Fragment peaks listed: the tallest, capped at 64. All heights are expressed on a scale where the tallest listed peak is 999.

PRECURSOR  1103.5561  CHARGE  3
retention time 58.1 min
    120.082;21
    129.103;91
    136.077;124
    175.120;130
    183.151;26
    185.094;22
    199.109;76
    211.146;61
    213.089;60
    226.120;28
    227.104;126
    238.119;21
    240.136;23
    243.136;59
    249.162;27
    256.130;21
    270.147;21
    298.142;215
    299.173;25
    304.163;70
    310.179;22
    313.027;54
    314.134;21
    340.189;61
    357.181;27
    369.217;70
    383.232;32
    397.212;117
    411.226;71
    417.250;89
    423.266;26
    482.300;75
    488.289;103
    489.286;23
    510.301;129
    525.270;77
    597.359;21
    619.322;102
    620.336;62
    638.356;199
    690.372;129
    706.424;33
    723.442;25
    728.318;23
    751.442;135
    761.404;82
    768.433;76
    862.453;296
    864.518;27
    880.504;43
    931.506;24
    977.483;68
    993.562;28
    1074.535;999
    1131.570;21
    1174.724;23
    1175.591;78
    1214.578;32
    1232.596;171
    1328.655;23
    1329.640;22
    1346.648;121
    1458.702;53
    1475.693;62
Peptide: LPEAVQLIEKASMM[Oxidation]YLENGTPDTAAMALER
Match confidence: 50%
Runners-up: LPEAVQLIEKASM[Oxidation]MYLENGTPDTAAMALER, probability 50%
Too few site-determining ions to place the modification firmly.
Measured neutral mass: 3307.646 Da
Assigned peaks (first sequence): 1074.535 -> y_10; 862.453 -> y_8; 298.142 -> int PEA; 638.356 -> b_6; 1232.596 -> y_12; 751.442 -> b_7; 175.120 -> y_1; 510.301 -> b_5; 690.372 -> y_6; 227.104 -> int PE; 136.077 -> imm. Y; 1346.648 -> y_13; 397.212 -> int PEAV; 488.289 -> y_4; 619.322 -> y_5; 417.250 -> y_3; 761.404 -> y_7; 1175.591 -> y_11; 525.270 -> int PEAVQ; 199.109 -> int TP; 482.300 -> a_5; 411.226 -> b_4; 304.163 -> y_2; 977.483 -> y_9; 1475.693 -> y_14; 620.336 -> b_6-18; 340.189 -> b_3; 211.146 -> b_2; 213.089 -> int PD; 243.136 -> int IE; 383.232 -> a_4; 1214.578 -> y_12-18; 993.562 -> b_9; 864.518 -> b_8; 357.181 -> int LEN; 183.151 -> a_2; 723.442 -> a_7; 299.173 -> int AVQ; 1328.655 -> y_13-18; 185.094 -> int PD-28; 1329.640 -> y_13-17; 256.130 -> int GTP; 238.119 -> int GTP-18

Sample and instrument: The specimen is from Homo sapiens. The peptides come from proteins digested with trypsin. Fragmentation was done with HCD.